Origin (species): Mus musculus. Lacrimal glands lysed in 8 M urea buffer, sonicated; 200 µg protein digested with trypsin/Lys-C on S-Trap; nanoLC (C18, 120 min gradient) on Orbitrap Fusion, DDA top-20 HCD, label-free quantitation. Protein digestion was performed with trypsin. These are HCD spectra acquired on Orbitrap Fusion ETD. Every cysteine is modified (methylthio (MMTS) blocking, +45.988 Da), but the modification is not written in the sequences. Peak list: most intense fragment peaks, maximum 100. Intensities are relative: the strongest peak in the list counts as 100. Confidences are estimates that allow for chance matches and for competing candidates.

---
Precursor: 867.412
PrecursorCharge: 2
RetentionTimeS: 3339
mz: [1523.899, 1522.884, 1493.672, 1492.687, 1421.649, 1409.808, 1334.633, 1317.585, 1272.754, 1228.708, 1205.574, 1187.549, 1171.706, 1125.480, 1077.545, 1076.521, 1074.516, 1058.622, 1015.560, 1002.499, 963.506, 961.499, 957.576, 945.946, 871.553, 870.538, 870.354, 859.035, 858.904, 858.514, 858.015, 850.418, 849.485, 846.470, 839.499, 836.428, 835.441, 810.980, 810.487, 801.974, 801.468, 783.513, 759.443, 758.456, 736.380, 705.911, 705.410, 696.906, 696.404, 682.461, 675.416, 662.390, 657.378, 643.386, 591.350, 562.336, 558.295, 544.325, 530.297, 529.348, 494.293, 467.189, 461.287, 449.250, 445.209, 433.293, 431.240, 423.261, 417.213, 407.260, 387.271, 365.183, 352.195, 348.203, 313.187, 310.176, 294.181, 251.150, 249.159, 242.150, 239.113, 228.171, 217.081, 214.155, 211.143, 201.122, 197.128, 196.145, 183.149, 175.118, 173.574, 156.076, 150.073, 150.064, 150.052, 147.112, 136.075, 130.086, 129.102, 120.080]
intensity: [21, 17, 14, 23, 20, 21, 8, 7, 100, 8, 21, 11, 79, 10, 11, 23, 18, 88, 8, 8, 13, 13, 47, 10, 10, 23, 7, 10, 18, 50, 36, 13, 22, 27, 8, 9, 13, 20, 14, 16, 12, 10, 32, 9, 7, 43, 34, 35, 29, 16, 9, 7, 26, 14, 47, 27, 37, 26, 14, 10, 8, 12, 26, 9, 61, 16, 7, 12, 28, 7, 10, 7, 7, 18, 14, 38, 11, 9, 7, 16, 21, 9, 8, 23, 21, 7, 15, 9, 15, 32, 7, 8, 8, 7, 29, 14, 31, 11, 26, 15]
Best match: QLASEEDDSPAPSLFK
Assignment confidence: confident, 99%
Modified residues: none
Molecular formula: C75H116N18O29
Calculated mass: 1732.8156 Da
Share of listed intensity explained: 21%
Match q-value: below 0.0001
Taxon: Mus musculus
Precursor neutral mass: 1732.809 Da
Marked peaks: {"147.112": "y(1)+", "294.181": "y(2)+", "407.260": "y(3)+", "494.293": "y(4)+", "591.350": "y(5)+", "662.390": "y(6)+", "759.443": "y(7)+", "846.470": "y(8)+", "961.499": "y(9)+", "1076.521": "y(10)+", "1205.574": "y(11)+", "1334.633": "y(12)+", "1421.649": "y(13)+", "1492.687": "y(14)+", "242.150": "b(2)+", "313.187": "b(3)+", "129.102": "y(1)-H2O+", "130.086": "y(1)-NH3+", "1187.549": "y(11)-H2O+", "1317.585": "y(12)-NH3+", "870.354": "b(8)-H2O+", "1125.480": "b(11)-H2O+", "214.155": "a(2)+", "858.904": "prec-NH3++", "120.080": "imm. F"}
Another precursor seems to contribute: LPLHTLTSSTPVVLVR/2 at m/z 867.02, with y(1)+ 175.118, b(2)+ 211.143, y(3)+ 387.271, b(4)+ 461.287, b(5)+ 562.336, b(6)+ 675.416, y(6)+ 682.461, y(7)+ 783.513, y(8)+ 870.538, y(9)+ 957.576, y(10)+ 1058.622, y(11)+ 1171.706, y(12)+ 1272.754, y(13)+ 1409.808